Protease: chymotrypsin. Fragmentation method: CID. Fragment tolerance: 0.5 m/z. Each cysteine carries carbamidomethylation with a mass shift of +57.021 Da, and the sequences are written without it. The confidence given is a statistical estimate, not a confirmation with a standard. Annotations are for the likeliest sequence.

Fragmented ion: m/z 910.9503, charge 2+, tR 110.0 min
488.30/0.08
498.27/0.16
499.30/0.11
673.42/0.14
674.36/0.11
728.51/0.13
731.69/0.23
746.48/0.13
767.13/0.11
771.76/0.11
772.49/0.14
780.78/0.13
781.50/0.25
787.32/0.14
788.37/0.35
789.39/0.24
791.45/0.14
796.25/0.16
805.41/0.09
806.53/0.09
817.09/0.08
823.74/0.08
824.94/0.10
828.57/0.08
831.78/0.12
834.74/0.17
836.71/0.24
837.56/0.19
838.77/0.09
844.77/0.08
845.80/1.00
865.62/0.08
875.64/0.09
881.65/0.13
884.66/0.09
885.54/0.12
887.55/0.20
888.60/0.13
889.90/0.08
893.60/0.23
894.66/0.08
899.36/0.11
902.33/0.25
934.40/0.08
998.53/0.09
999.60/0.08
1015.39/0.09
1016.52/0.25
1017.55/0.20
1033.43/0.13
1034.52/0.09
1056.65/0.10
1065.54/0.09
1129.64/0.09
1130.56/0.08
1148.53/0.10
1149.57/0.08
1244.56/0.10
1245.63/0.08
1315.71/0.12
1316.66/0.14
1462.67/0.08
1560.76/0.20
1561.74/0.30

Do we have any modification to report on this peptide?
No, nothing to report.

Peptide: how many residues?
Length: 16 residues.

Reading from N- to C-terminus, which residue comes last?
Leucine or isoleucine, L/I.

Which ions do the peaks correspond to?
| m/z | ion |
|---|---|
| 488.30 | y4 |
| 673.42 | y6 +GK |
| 887.55 | y8 +VD |
| 1016.52 | y9 +E |
| 1129.64 | y10 +I |
| 1244.56 | y11 +D |
| 1315.71 | y12 +A |
| 805.41 | b7 |
| 934.40 | b8 +E |
| 1033.43 | b9 +V |
| 1148.53 | b10 +D |
| 1560.76 | b14 |
| 998.53 | y9-H2O |
| 787.32 | b7-H2O |
| 1015.39 | b9-H2O |
| 1316.66 | b12-NH3 |
| 788.37 | y7 or b7-NH3 |
| 888.60 | y8 isotope |
| 1017.55 | y9 isotope |
| 1034.52 | b9 isotope |
| 1149.57 | b10 isotope |
| 1245.63 | y11 isotope |

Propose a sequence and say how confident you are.
- ENYVADIEVDGKQVEL - very high

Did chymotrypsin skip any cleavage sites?
Missed after Y3; count 1.

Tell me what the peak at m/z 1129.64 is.
The annotation at m/z 1129.64 is y10, which stands for the last 10 residues (IEVDGKQVEL), charge 1+.

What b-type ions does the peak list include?
b7, b8, b9, b10 and b14.

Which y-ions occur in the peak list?
y4, y6, y8, y9, y10, y11 and y12.